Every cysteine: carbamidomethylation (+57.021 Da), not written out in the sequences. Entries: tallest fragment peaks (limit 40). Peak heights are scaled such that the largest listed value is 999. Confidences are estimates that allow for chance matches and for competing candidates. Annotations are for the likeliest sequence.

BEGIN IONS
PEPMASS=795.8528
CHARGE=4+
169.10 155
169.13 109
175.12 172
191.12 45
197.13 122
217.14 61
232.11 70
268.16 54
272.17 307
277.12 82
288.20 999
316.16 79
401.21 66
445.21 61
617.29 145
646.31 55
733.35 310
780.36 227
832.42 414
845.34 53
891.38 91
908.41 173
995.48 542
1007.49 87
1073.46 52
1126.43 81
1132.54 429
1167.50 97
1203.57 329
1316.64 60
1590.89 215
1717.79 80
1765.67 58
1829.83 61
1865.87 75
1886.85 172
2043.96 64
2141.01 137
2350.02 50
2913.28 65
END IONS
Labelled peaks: {"y1": 175.12, "y2": 288.20, "y5": 646.31, "y6": 733.35, "y7": 832.42, "y8": 995.48, "y9": 1132.54, "y10": 1203.57, "y11": 1316.64, "y16": 1886.85, "b2": 197.13, "b3": 268.16, "a2": 169.13, "internal-PA": 169.10, "internal-FE": 277.12, "internal-PAF": 316.16, "internal-PAFE": 445.21}
Best match: VPAFEGDDGFCVFESNAIAHYVSNEDLR plus a sodium ion in place of a proton (+21.982 Da), site not determined
Confidence: toss-up
Precursor neutral mass: 3179.382 Da

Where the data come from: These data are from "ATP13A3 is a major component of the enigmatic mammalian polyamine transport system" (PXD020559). The sample analysed here came from Cricetulus griseus. The sample: strain: CHO cells; material: cells; extract: membrane fraction. Digestion: trypsin. The measurements were made on Q Exactive HF. Fragment peaks have been charge-reduced to 1+ wherever their charge could be determined.